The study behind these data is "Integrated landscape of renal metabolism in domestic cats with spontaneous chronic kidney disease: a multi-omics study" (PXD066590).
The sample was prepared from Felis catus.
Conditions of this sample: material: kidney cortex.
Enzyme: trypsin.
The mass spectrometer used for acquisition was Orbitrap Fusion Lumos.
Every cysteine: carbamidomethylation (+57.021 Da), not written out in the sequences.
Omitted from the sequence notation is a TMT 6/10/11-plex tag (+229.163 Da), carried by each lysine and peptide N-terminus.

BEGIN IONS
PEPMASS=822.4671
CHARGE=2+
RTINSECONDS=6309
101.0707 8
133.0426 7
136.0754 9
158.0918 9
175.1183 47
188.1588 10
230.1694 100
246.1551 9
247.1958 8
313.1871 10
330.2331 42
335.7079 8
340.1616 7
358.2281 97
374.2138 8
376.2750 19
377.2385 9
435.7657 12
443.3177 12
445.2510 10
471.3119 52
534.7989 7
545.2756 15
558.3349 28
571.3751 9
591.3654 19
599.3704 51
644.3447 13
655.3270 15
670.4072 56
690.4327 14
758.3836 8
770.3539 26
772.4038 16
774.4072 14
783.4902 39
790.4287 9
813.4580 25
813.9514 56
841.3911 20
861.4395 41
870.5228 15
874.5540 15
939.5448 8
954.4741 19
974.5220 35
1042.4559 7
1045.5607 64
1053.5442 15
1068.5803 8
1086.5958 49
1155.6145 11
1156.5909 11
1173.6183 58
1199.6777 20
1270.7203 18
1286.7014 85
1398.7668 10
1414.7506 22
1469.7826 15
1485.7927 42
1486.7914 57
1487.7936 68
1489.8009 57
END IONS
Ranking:
#1 QLQALSSELAQAR (confidence 0.99)
Modified residues: only the fixed ones
Elemental formula: C67[13C]4H123N20[15N]O23
Theoretical neutral mass: 1642.9205 Da
Precursor mass error: -0.5 ppm
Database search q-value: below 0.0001
Source protein: FERM domain-containing protein (RDX, A0ABI7XKC6)
Location: 527-539
Species: Felis catus
Assignments: Imm-Q = 101.0707 | y1-NH3 = 158.0918 | y1 = 175.1183 | tag ion = 230.1694 | y2 = 246.1551 | internal-LQA = 313.1871 | a1 = 330.2331 | b1 = 358.2281 | y3 = 374.2138 | a2 = 443.3177 | y4 = 445.2510 | b2 = 471.3119 | y5 = 558.3349 | a3 = 571.3751 | b3 = 599.3704 | b4 = 670.4072 | y7 = 774.4072 | b5 = 783.4902 | p-H2O 2+ = 813.4580 | p-NH3 2+ = 813.9514 | y8 = 861.4395 | b6 = 870.5228 | b7-H2O = 939.5448 | y9 = 974.5220 | y10 = 1045.5607 | b8-H2O = 1068.5803 | b8 = 1086.5958 | y11-H2O = 1155.6145 | y11-NH3 = 1156.5909 | y11 = 1173.6183 | b9 = 1199.6777 | b10 = 1270.7203 | y12 = 1286.7014 | b11 = 1398.7668
Probable second peptide in the scan: GEEVQCQYVVTCAGLYSDR, charge 3, m/z 821.72; its peaks: b3 = 545.2756 | b4 = 644.3447 | b5 = 772.4038 | y9 = 1042.4559